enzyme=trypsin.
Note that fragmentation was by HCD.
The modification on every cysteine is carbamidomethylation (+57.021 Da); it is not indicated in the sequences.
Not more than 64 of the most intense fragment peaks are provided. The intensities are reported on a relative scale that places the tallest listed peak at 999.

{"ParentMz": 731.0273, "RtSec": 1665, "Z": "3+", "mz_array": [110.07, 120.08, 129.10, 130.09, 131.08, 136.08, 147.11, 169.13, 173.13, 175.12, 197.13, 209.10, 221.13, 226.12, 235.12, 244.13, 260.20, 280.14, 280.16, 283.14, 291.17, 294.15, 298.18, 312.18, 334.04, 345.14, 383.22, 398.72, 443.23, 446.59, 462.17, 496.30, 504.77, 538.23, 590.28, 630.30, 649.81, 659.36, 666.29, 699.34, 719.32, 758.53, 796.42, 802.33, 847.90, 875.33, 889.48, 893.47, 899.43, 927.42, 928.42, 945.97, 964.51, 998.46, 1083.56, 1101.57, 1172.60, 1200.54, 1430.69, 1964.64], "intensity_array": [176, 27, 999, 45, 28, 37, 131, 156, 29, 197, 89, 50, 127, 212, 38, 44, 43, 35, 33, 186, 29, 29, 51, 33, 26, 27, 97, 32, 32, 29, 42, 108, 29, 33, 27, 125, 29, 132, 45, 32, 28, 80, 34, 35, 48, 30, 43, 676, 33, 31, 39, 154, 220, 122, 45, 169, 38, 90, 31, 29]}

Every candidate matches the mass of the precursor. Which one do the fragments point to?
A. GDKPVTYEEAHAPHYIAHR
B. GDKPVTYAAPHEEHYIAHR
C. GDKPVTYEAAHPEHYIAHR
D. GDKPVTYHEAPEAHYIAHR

A, GDKPVTYEEAHAPHYIAHR. For the b and y ions, the match counts are 15 for A, 10 for B, 10 for C and 10 for D.

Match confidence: firm, 99%
Fragment annotation:
H immonium: 110.07
Y immonium: 136.08
internal PV-CO: 169.13
y1: 175.12
internal PV: 197.13
internal AH: 209.10
internal PH: 235.12
internal DK: 244.13
internal AHA: 280.14
internal PVT-H2O: 280.16
b3-H2O: 283.14
internal PVT: 298.18
y2: 312.18
y3: 383.22
y6++: 398.72
y4: 496.30
internal PVTYE: 590.28
b12++: 649.81
y5: 659.36
y6: 796.42
y14++: 847.90
y7: 893.47
y16++: 945.97
y8: 964.51
y9: 1101.57
y10: 1172.60
y12: 1430.69